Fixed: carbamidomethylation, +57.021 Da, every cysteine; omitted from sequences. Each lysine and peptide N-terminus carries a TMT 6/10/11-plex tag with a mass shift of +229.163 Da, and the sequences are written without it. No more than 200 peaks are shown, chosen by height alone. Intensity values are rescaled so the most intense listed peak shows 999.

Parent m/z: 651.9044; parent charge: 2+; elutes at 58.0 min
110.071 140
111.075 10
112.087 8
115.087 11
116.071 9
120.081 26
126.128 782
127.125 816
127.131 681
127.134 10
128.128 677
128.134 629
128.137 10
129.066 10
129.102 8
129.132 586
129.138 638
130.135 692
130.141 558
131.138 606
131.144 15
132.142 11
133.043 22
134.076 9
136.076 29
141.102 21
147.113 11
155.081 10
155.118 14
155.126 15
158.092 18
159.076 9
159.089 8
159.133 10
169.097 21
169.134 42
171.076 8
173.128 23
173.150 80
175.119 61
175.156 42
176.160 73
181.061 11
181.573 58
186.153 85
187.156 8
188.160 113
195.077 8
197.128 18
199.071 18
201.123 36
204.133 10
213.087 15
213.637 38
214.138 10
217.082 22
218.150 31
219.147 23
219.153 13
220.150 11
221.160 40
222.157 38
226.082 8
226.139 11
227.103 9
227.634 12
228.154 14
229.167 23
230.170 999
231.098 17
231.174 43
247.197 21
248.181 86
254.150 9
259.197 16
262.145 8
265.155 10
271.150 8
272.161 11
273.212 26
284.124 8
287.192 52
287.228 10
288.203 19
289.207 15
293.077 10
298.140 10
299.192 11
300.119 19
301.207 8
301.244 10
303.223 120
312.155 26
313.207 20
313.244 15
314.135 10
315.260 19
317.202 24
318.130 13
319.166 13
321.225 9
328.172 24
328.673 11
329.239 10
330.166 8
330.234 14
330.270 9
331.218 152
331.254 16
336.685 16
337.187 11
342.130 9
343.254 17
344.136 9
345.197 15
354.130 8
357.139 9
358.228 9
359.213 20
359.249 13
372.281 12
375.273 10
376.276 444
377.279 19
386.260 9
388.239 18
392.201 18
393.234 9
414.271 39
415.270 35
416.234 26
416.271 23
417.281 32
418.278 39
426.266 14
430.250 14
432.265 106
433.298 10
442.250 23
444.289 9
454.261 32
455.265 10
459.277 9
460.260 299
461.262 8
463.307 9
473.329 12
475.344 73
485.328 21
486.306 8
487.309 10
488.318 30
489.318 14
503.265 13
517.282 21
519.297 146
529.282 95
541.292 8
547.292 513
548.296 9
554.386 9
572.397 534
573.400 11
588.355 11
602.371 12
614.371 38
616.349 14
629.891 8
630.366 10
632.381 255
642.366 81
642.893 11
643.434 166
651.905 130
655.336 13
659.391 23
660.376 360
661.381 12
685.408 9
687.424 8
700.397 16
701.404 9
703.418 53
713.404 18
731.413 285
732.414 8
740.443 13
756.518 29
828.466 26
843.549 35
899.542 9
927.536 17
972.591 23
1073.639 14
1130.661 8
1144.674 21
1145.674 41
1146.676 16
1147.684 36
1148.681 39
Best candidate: TESLAPVK (very high)
Modifications: only the fixed ones | Matched intensity: 81% | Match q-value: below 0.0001 | Taxon: Mus musculus
Fragment matches: 126.128 -> reporter | 127.125 -> reporter | 127.131 -> reporter | 127.134 -> reporter | 128.128 -> reporter | 128.134 -> reporter | 128.137 -> reporter | 129.132 -> reporter | 129.138 -> reporter | 130.135 -> reporter | 130.141 -> reporter | 131.138 -> reporter | 131.144 -> reporter | 132.142 -> reporter isotope | 141.102 -> AP-CO internal | 169.097 -> AP internal | 169.134 -> PV-CO internal | 173.128 -> SL-CO internal | 197.128 -> PV internal | 199.071 -> ES-H2O internal | 201.123 -> SL internal | 217.082 -> ES internal | 230.170 -> tag ion | 231.174 -> tag ion isotope | 254.150 -> SLA-H2O internal | 272.161 -> SLA internal | 303.223 -> a(1) | 312.155 -> ESL-H2O internal | 330.166 -> ESL internal | 331.218 -> b(1) | 359.249 -> y(1)-NH3 | 376.276 -> y(1) | 377.279 -> y(1) isotope | 432.265 -> a(2) | 442.250 -> b(2)-H2O | 460.260 -> b(2) | 461.262 -> b(2) isotope | 475.344 -> y(2) | 519.297 -> a(3) | 529.282 -> b(3)-H2O | 547.292 -> b(3) | 548.296 -> b(3) isotope | 554.386 -> y(3)-H2O | 572.397 -> y(3) | 573.400 -> y(3) isotope | 632.381 -> a(4) | 642.366 -> b(4)-H2O | 643.434 -> y(4) | 651.905 -> parent++ | 660.376 -> b(4) | 661.381 -> b(4) isotope | 703.418 -> a(5) | 713.404 -> b(5)-H2O | 731.413 -> b(5) | 732.414 -> b(5) isotope | 756.518 -> y(5) | 828.466 -> b(6) | 843.549 -> y(6) | 899.542 -> a(7) | 927.536 -> b(7) | 972.591 -> y(7)

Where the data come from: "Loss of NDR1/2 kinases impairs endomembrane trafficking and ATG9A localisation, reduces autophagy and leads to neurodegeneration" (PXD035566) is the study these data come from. The sample under study is from Mus musculus. Conditions of this sample: strain: C57BL/6J background; material: hippocampus; time: postnatal day 20; extract: total proteome (phospho-enrichment flow-through), high-pH reversed-phase fraction; tmt mix: 5 control and 5 Ndr1/2 double knockout hippocampi; fraction: high-pH fraction 4. Proteins were cut into peptides with trypsin. Instrument: Orbitrap Eclipse; fragmentation: HCD.